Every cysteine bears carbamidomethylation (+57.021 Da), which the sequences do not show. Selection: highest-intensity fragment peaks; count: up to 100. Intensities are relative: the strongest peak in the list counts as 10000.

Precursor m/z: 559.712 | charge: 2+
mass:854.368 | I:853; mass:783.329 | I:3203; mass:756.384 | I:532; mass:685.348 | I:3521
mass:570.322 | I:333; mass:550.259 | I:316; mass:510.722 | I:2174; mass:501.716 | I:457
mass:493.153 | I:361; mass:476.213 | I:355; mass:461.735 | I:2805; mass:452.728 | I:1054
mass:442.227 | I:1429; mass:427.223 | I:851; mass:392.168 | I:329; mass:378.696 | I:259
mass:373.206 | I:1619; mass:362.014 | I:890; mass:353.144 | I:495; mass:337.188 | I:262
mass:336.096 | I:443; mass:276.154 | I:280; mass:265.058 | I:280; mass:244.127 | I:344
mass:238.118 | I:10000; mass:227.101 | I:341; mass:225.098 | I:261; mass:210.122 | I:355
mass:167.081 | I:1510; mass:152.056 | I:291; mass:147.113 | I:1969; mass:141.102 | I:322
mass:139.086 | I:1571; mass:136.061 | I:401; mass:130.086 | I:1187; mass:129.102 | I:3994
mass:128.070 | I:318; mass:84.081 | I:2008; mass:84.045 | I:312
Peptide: S(+79.97)PADKS(+79.97)PEK, 0.99
Molecular formula: C40H69N11O22P2; Calculated mass: 1117.4094 Da; Explained intensity: 80%; Bonds covered: 6 of 8; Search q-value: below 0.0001; Measured neutral mass: 1117.409 Da; Stretches of unproven order: D4-S6
Ion assignments:
y1: 147.113
y2: 276.154
y3: 373.206
y6: 783.329
y6++: 392.168
y7: 854.368
y8++: 476.213
b2: 265.058
b3: 336.096
y1-H2O: 129.102
y1-NH3: 130.086
y4-H3PO4: 442.227
y5-H3PO4: 570.322
y6-H3PO4: 685.348
y7-H3PO4: 756.384
y7-H3PO4++: 378.696
y8-H3PO4++: 427.223
b2-H3PO4: 167.081
b3-H3PO4: 238.118
b4-H3PO4: 353.144
prec-H3PO4++: 510.722
internal PE: 227.101
internal DK: 244.127
immonium E-H2O: 84.045
immonium K-NH3: 84.081

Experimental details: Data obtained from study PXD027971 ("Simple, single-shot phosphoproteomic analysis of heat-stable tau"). The study covers Macaca mulatta and Rattus norvegicus. The proteins had been digested by trypsin. The spectra were recorded on Q Exactive.